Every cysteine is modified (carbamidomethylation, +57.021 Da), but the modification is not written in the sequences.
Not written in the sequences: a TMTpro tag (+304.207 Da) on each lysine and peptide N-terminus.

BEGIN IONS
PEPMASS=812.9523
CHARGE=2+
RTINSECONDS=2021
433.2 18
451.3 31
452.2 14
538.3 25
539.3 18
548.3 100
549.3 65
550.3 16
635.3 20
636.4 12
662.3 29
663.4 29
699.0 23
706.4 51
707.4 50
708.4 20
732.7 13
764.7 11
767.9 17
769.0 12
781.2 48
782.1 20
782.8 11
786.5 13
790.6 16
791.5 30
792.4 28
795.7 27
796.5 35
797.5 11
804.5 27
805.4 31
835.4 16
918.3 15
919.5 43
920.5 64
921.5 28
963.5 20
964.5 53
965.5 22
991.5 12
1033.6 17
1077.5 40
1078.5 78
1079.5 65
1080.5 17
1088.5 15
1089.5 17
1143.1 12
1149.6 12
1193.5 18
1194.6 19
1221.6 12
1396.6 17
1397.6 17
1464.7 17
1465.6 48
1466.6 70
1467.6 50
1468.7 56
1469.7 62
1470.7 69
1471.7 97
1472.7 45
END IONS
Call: QCLQENPK, very high
Modified residues: only the fixed ones
Bonds covered: 6 of 7
From protein: Presequence protease, mitochondrial (PITRM1, Q5JRX3)
Assignments: 451.3 -> y1 | 548.3 -> y2 | 662.3 -> y3 | 791.5 -> y4 | 919.5 -> y5 | 433.2 -> b1 | 706.4 -> b3 | 963.5 -> b5 | 1077.5 -> b6

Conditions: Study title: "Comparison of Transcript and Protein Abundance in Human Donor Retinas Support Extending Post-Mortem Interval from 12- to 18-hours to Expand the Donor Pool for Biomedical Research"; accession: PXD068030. Taxon: Homo sapiens. The sample: material: retina (macular punch inferior to fovea); mixed in multiplex: post-mortem interval 12 h and 18 h, 7 donors; fraction: high pH fraction 23% acetonitrile. Protein digestion was performed with trypsin. Recorded with CID fragmentation (instrument: Orbitrap Eclipse). Fragment m/z values are accurate only to about 0.5.